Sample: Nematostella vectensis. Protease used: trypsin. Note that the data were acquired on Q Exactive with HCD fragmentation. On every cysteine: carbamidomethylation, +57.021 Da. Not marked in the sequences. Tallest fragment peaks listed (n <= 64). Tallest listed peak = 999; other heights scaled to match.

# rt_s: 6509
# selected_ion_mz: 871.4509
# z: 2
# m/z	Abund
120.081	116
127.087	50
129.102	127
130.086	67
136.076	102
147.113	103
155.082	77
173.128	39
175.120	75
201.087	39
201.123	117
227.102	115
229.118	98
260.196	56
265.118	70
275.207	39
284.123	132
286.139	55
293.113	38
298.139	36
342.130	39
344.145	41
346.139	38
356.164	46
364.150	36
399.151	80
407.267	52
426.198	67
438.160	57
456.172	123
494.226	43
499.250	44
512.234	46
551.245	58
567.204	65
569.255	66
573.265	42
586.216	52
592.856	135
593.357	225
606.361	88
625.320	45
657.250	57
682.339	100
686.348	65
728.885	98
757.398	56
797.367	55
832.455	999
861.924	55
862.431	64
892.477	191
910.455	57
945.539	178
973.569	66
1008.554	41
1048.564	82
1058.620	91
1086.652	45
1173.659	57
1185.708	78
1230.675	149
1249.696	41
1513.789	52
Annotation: {"147.113": "y1 +K", "260.196": "y2 +L", "407.267": "y3 +F", "606.361": "y5 +AQ", "832.455": "y7 +PE", "945.539": "y8 +I", "1058.620": "y9 +L", "1173.659": "y10 +D", "1230.675": "y11 +G", "728.885": "y13++ +PE", "1513.789": "y14 +G", "757.398": "y14++", "229.118": "b2 +VE", "286.139": "b3 +G", "512.234": "b5 +PE", "569.255": "b6 +G", "797.367": "b8 +DL", "910.455": "b9 +I", "129.102": "y1-H2O", "130.086": "y1-NH3", "494.226": "b5-H2O", "551.245": "b6-H2O", "201.123": "a2", "127.087": "internal-GP-CO", "155.082": "internal-GP", "201.087": "internal-EA", "227.102": "internal-PE", "284.123": "internal-EGP", "298.139": "internal-PEA", "399.151": "internal-PEGD", "426.198": "internal-PEAQ", "573.265": "internal-PEAQF", "625.320": "internal-PEGDLI", "686.348": "internal-PEAQFL", "120.081": "imm F"}
Interpretation: VEGPEGDLIPEAQFLK
Estimated confidence: 0.99
Other candidates: none found
PTMs: none; Precursor mass error: -3.5 ppm; Explained intensity: 64%; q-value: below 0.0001